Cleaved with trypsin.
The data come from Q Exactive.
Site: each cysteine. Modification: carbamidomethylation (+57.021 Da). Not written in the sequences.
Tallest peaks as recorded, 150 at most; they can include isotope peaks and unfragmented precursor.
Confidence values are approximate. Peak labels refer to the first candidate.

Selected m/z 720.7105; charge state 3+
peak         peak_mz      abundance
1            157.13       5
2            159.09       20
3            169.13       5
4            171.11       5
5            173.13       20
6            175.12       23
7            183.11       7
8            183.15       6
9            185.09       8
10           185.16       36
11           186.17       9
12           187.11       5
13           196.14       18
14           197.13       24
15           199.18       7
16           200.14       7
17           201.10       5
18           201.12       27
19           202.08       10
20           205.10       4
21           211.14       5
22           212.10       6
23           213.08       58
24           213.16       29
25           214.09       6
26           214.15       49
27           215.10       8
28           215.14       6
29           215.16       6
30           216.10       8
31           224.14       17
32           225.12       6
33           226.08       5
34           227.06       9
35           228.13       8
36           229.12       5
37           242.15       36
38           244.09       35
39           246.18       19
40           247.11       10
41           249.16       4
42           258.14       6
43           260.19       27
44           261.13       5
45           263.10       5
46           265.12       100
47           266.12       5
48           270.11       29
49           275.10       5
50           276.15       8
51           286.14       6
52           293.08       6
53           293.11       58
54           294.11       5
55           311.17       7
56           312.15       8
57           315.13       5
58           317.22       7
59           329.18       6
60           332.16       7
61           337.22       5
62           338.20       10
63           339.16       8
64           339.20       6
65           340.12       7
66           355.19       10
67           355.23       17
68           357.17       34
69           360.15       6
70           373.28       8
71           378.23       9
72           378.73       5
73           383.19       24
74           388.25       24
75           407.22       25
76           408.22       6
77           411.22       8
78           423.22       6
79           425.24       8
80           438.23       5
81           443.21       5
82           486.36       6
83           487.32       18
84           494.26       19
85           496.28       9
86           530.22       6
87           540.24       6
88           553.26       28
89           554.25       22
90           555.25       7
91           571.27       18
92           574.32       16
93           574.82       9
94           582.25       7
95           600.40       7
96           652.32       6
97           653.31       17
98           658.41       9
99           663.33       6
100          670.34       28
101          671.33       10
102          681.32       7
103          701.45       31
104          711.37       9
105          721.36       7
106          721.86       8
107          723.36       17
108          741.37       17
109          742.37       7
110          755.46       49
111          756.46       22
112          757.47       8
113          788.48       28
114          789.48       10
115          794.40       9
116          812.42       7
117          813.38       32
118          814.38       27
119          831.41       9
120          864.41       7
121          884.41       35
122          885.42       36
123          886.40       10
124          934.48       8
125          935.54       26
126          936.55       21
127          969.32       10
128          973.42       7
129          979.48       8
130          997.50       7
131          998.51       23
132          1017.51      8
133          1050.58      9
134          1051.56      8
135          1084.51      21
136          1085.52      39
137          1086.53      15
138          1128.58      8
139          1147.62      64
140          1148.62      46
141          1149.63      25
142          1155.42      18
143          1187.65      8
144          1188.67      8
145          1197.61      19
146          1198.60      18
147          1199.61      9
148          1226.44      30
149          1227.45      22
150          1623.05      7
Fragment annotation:
246.18  y2 +VK
317.22  y3 +A
388.25  y4 +A
487.32  y5 +V
600.40  y6 +L
701.45  y7 +T
788.48  y8 +S
935.54  y9 +F
1050.58  y10 +D
1147.62  y11 +P
574.32  y11^2+
244.09  b2 +QD
357.17  b3 +I
571.27  b5 +VD
670.34  b6 +V
741.37  b7 +A
226.08  b2-H2O
227.06  b2-NH3
339.16  b3-H2O
438.23  b4-H2O
553.26  b5-H2O
554.25  b5-NH3
652.32  b6-H2O
653.31  b6-NH3
723.36  b7-H2O
794.40  b8-H2O
216.10  a2
329.18  a3
242.15  internal VAA
286.14  internal DVA
355.23  internal LVAA
360.15  internal PDF
555.25  b5-NH3 13C
574.82  y11^2+ 13C
671.33  b6 13C
742.37  b7 13C
789.48  y8 13C
936.55  y9 13C
1148.62  y11 13C
1149.63  y11 13C2
Rank 1: QDIVDVAASNPDFSTLVAAVK, probability 0.99
Modified residues: none
Chemical formula: C95H154N24O33
Precursor mass error: -0.6 ppm
Matched intensity: 32%
Bonds covered: 15 of 20
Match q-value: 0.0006
Residues whose order the peaks leave open: Q1-D2, V4-D5, A8-N10, V20-K21